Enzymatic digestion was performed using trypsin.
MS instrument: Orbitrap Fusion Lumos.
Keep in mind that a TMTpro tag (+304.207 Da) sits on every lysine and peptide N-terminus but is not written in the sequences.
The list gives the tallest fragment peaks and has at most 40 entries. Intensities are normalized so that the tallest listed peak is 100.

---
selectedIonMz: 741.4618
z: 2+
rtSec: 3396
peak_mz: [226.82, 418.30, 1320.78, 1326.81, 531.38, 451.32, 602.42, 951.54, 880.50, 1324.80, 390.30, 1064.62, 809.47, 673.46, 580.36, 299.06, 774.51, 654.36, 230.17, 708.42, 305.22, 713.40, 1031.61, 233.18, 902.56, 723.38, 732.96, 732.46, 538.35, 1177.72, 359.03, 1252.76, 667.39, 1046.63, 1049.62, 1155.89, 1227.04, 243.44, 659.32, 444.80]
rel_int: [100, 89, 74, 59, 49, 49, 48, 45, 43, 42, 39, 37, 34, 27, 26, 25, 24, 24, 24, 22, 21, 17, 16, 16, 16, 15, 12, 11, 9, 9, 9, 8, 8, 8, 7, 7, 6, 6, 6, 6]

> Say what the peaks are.
418.30 is b1; 531.38 is b2; 451.32 is y1; 602.42 is b3; 951.54 is y6; 880.50 is y5; 390.30 is a1; 1064.62 is y7; 809.47 is y4; 673.46 is b4; 580.36 is y2; 774.51 is b5; 708.42 is y3; 305.22 is intact tag; 1031.61 is b7; 902.56 is b6; 732.96 is p-18^2+ iso1; 732.46 is p-18^2+

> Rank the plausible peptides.
IIAATQEK 0.99

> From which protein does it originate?
DNA-binding protein (Bd0908, Q6MPE7), residues 116 to 123.